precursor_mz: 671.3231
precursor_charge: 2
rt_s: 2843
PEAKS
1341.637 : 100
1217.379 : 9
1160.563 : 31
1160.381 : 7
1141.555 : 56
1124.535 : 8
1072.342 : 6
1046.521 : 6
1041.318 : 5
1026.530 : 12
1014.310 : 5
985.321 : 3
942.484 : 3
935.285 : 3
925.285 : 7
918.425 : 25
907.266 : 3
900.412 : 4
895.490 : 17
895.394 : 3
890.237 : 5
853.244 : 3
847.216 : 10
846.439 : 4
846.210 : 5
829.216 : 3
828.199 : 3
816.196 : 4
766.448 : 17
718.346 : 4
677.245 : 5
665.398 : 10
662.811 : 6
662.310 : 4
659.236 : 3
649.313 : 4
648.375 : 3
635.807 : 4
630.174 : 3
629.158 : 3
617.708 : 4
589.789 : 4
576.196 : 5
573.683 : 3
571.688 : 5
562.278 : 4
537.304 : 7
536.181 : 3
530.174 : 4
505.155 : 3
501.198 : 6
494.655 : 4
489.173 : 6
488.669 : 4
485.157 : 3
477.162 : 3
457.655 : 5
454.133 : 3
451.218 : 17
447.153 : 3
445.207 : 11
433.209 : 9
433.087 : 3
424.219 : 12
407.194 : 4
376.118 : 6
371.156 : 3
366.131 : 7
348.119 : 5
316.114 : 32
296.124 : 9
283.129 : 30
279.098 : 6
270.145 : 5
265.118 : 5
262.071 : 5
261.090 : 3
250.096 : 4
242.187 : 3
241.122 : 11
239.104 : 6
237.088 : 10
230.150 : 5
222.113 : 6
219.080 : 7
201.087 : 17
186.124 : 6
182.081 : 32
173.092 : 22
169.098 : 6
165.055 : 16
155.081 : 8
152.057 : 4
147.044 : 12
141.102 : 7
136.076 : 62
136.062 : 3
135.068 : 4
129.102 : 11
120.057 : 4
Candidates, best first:
- AEDMETKIKNY: very high
Theoretical neutral mass: 1340.6282 Da
Precursor error: +2.6 ppm
Bond coverage: 10 of 10
Observed mass: 1340.632 Da
Residues the ladder does not order: none
Peak assignments:
136.076 immonium Y
173.092 a2
182.081 y1
201.087 b2
230.150 int. TK
242.187 int. KI
261.090 int. ME
279.098 y2-NH3
296.124 y2
316.114 b3
376.118 int. EDM
407.194 y3-NH3
424.219 y3
447.153 b4
477.162 int. DMET
537.304 y4
562.278 y9-H2O^2+
576.196 b5
635.807 y10^2+
648.375 y5-NH3
659.236 b6-H2O
662.811 precursor-NH3^2+
665.398 y5
677.245 b6
766.448 y6
895.490 y7
900.412 b8-H2O
918.425 b8
1026.530 y8
1046.521 b9
1124.535 y9-NH3
1141.555 y9
1160.563 b10
1341.637 precursor

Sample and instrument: Species of origin: Homo sapiens. Experimental condition: material: primary tumor tissue (rectum); clinical group: rectum adenocarcinoma; extract: HLA class I peptides (W6/32 immunoprecipitation). The peptides were not produced by a protease digestion step. Data acquired on Orbitrap Ascend.